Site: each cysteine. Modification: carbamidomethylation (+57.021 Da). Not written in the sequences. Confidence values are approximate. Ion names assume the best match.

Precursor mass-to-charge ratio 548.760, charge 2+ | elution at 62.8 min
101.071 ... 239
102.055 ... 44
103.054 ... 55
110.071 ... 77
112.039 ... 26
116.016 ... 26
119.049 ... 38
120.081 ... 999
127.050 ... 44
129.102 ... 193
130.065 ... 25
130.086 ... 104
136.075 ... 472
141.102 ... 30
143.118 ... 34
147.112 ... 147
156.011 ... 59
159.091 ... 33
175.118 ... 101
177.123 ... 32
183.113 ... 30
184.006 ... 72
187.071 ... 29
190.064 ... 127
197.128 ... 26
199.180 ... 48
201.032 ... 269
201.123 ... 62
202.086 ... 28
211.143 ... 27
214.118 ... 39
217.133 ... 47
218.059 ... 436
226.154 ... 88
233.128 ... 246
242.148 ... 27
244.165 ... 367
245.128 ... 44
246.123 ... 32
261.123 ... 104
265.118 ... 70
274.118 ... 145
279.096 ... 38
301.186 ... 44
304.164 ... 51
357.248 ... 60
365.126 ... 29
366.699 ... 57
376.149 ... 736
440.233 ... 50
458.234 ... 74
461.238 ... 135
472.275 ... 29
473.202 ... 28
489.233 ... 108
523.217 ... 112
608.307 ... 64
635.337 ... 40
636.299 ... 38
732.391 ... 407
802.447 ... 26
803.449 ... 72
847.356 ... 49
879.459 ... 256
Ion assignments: y1 +K at 147.112 | y2 +P at 244.165 | y3 +I at 357.248 | y4 +D at 472.275 | y5 +Y at 635.337 | y6 +P at 732.391 | y6^2 at 366.699 | y7 +F at 879.459 | y7^2 at 440.233 | b2 +GC at 218.059 | b3 +F at 365.126 | y1-18 at 129.102 | y1-17 at 130.086 | y2-18 at 226.154 | a2 at 190.064 | internal IP at 211.143 | internal FP-28 at 217.133 | internal PY-28 at 233.128 | internal FP at 245.128 | internal PY at 261.123 | internal YD at 279.096 | internal PYD at 376.149 | internal PYDI at 489.233 | internal FPYD at 523.217 | F immonium at 120.081 | Y immonium at 136.075
Interpretation: GCFPYDIPK [very high, 99%]
Molecular formula: C51H73N11O14S
Share of listed intensity explained: 70%
Observed mass: 1095.505 Da
Order taken from the database: G1-C2

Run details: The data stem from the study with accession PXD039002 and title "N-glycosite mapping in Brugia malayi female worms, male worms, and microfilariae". organism=Brugia malayi. Recorded for this sample: material: microfilariae; time: microfilariae; treatment: PNGase F deglycosylation in 18O water; extract: total tryptic peptides (no enrichment). The enzyme used for digestion was trypsin. Fragmentation by HCD; spectra measured on Q Exactive.